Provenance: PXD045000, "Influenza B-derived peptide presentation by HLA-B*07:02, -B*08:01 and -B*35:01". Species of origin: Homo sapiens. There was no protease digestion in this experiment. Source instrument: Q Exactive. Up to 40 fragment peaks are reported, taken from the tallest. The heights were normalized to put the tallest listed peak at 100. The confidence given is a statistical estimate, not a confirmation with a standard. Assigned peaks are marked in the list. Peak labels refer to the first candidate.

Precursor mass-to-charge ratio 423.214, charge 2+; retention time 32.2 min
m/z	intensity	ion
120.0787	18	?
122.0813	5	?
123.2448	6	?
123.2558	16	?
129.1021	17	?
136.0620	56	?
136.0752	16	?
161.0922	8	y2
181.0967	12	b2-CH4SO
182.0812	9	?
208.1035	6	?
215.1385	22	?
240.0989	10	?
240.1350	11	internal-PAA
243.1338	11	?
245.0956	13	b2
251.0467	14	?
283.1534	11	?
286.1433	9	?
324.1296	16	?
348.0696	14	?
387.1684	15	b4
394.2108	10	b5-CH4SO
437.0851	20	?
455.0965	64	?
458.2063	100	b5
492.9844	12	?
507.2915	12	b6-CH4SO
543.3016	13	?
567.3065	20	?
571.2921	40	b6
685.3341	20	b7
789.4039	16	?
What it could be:
1. M[Oxidation]PAAALNAA: 99%
Modifications: oxidation on M1
Elemental formula: C35H60N10O12S
Calculated mass: 844.4113 Da
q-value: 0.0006
Source protein: Cyclin-dependent kinase 2-associated protein 1 (CDK2AP1, O14519)
Protein positions: 11-19
Order not fixed by the main ion series: M1-P2